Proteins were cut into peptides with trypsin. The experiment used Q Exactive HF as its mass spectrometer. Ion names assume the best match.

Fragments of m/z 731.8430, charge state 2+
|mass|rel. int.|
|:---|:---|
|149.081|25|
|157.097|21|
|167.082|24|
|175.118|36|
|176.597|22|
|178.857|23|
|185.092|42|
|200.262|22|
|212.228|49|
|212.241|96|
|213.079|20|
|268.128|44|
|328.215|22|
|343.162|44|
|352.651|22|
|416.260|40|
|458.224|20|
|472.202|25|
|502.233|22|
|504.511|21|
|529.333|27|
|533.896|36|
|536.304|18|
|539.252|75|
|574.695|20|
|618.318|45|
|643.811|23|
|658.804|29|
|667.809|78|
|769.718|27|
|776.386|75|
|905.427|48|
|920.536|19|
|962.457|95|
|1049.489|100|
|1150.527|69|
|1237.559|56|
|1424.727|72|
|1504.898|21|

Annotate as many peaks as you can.
* 157.097 = int(PS-CO)
* 167.082 = int(PS-H2O)
* 175.118 = y1
* 185.092 = int(PS)
* 416.260 = y3
* 618.318 = y5
* 658.804 = y13-H2O 2+
* 667.809 = y13 2+
* 776.386 = y7
* 905.427 = y8
* 962.457 = y9
* 1049.489 = y10
* 1150.527 = y11
* 1237.559 = y12

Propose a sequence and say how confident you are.
GAPSTSGESASDLQR
Confidence: 99%

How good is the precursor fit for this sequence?
The calculated m/z equals 731.8421; accordingly, the error equals +1.3 ppm.

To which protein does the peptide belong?
Polycomb group protein ASXL1 (Asxl1, P59598), residues 676 to 690.

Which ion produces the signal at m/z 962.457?
Peak at m/z 962.457, assigned y9: the last 9 residues (GESASDLQR), charge 1+.